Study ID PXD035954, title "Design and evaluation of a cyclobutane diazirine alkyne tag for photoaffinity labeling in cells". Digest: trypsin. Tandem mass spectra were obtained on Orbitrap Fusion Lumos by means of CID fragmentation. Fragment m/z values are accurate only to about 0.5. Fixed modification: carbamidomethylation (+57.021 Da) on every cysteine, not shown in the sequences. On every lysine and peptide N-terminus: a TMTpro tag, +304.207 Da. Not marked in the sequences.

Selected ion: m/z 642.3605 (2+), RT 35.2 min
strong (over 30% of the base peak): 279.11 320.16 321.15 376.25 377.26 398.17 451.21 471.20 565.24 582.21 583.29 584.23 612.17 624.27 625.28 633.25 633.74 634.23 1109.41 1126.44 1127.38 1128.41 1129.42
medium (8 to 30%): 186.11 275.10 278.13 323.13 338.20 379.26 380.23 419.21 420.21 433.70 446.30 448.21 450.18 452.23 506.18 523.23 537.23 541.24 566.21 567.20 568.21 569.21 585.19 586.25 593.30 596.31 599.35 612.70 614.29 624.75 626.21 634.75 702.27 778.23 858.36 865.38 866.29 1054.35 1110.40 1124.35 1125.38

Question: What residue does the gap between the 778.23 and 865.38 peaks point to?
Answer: gap=87.15; residue=serine (S); residue mass=87.03

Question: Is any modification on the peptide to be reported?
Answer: No, there is none to report.

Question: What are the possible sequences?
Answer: NSPVGVNHR
Certainty: near certain
Not ruled out: nothing close

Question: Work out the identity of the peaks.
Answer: 419.21 b1, 506.18 b2, 582.21 y5, 633.74 prec-H2O^2+, 702.27 b4, 778.23 y7, 858.36 b6, 865.38 y8, 866.29 y8 isotope, 1109.41 b8, 1110.40 b8 isotope

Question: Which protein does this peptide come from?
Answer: Mitochondrial import inner membrane translocase subunit Tim17-A (TIMM17A, Q99595), residues 39 to 47.

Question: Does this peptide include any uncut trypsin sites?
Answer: No missed cleavages.